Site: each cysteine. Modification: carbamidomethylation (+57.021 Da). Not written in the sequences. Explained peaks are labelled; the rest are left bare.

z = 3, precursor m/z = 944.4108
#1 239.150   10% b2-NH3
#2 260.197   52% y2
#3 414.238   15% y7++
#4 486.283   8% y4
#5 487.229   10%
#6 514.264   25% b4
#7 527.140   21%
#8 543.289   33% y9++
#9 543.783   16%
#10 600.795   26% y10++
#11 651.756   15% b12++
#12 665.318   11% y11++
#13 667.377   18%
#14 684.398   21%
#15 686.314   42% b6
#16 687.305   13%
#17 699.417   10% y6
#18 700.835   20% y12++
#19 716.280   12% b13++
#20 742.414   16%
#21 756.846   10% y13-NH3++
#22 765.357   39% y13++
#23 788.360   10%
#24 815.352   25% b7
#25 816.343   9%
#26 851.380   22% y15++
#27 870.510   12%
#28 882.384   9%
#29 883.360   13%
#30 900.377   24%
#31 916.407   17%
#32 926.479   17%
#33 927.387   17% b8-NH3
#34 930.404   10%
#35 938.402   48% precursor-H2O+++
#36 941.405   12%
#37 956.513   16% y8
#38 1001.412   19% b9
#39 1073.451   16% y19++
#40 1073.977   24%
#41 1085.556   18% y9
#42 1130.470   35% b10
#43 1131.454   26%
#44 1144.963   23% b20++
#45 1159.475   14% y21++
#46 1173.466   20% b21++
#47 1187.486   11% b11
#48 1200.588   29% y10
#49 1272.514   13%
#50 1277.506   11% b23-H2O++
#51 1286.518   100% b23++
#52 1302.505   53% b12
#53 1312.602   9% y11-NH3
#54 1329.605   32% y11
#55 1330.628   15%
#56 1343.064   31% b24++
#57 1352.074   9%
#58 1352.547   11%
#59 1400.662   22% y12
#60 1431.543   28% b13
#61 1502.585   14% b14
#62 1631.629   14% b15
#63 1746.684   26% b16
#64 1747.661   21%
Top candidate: VREEGDEEGEGDEAEDEEQRGPELK
Probability: 99%
Runners-up: none in contention
Modifications: none
Calculated mass: 2830.2013 Da
Explained intensity: 73%
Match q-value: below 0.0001
Precursor neutral mass: 2830.211 Da
Stretches of unproven order: V1-E4, G5-D6, E8-G9, P22-E23

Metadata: The sample was prepared from Homo sapiens. Digestion enzyme: trypsin. Instrument = Q Exactive HF; fragmentation = HCD.